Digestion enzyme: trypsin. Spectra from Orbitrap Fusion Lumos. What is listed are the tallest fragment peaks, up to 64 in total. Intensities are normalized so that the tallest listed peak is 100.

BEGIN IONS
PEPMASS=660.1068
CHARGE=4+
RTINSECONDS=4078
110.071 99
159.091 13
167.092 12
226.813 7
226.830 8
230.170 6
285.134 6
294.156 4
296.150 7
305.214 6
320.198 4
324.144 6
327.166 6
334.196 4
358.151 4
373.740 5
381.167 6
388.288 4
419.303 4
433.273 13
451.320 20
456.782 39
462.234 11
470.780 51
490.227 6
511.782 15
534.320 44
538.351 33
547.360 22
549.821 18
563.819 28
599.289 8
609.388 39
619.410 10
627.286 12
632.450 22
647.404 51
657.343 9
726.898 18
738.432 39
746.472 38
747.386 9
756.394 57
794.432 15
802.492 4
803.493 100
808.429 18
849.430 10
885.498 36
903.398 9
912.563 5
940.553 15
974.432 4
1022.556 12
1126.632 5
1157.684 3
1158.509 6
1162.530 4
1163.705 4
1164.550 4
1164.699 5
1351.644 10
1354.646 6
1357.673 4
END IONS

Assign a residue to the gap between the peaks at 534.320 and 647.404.
gap=113.084; residue=leucine or isoleucine (L/I); residue mass=113.084

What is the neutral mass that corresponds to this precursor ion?
First m/z − 1.00728, then × 4: 2636.398 Da.

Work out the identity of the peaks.
451.320 → y(1) +K[TMTpro]
538.351 → y(2) +S
609.388 → y(3) +A
738.432 → y(4) +E
885.498 → y(5) +F
1022.556 → y(6) +H
511.782 → y(6)++
657.343 → y(9)++ +AGY
756.394 → y(11)++ +PT
849.430 → y(12)++ +W
433.273 → b(2) +[TMTpro]-GA
534.320 → b(3) +T
647.404 → b(4) +I
746.472 → b(5) +V
803.493 → b(6) +G
940.553 → b(7) +H
470.780 → b(7)++
1126.632 → b(8) +W
563.819 → b(8)++
726.898 → b(12)++
808.429 → b(13)++ +Y
747.386 → y(11)-H2O++
619.410 → a(4)
912.563 → a(7)
285.134 → internal-HF
294.156 → internal-VGH
296.150 → internal-HW-CO
324.144 → internal-HW
327.166 → internal-PTAG
358.151 → internal-GYH
381.167 → internal-GHW
490.227 → internal-PTAGY
627.286 → internal-PTAGYH
110.071 → imm(H)
159.091 → imm(W)
305.214 → intact tag

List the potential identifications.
{"[TMTpro]-GATIVGHWPTAGYHFEASK[TMTpro]": "very high"}

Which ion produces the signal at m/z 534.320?
Identity of m/z 534.320: b(3) - the first 3 residues (GAT), charge 1+.

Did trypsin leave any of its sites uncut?
Missed sites: 0.

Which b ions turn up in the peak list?
b2, b3, b4, b5, b6, b7, b8, b12 and b13.

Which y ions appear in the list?
y1, y2, y3, y4, y5, y6, y9, y11 and y12.